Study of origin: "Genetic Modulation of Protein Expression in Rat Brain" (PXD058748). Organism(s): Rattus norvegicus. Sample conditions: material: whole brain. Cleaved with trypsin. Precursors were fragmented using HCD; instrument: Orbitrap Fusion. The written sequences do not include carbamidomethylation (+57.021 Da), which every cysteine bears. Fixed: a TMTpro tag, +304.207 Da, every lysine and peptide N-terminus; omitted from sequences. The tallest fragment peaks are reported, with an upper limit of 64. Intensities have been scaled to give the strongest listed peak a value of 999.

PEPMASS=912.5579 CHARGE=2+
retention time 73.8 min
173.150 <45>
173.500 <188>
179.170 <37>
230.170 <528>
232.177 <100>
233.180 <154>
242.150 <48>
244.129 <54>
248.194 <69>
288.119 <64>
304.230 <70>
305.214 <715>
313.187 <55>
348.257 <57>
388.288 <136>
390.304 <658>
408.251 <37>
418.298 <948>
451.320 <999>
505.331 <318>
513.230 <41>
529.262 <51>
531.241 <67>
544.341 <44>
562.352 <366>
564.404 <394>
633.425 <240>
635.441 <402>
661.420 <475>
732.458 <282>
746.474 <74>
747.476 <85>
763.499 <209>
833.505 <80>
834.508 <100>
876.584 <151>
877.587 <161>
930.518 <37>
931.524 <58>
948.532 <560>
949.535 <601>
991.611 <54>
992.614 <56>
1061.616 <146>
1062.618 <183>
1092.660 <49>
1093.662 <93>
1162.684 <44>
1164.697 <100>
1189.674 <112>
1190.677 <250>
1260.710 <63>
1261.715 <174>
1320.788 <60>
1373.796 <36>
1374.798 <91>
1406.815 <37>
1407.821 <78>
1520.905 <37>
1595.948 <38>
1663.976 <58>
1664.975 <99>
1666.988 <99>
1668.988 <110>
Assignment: ISGVATDIQALK
Posterior probability: 99%
Modifications: only the fixed ones
Formula: C69[13C]14H144N16[15N]4O24
Mass error: -0.1 ppm
Matched intensity: 73%
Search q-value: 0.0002
Order not shown by the fragments: none
Explained peaks: 242.150 is internal IQ | 244.129 is internal SGV | 288.119 is internal ATD | 305.214 is whole tag | 313.187 is internal IQA | 390.304 is a(1) | 418.298 is b(1) | 451.320 is y(1) | 505.331 is b(2) | 544.341 is b(3)-H2O | 562.352 is b(3) | 564.404 is y(2) | 633.425 is a(4) | 635.441 is y(3) | 661.420 is b(4) | 732.458 is b(5) | 746.474 is y(4)-NH3 | 763.499 is y(4) | 833.505 is b(6) | 876.584 is y(5) | 877.587 is y(5) isotope | 930.518 is b(7)-H2O | 948.532 is b(7) | 949.535 is b(7) isotope | 991.611 is y(6) | 992.614 is y(6) isotope | 1061.616 is b(8) | 1062.618 is b(8) isotope | 1092.660 is y(7) | 1189.674 is b(9) | 1260.710 is b(10) | 1373.796 is b(11) | 1406.815 is y(11)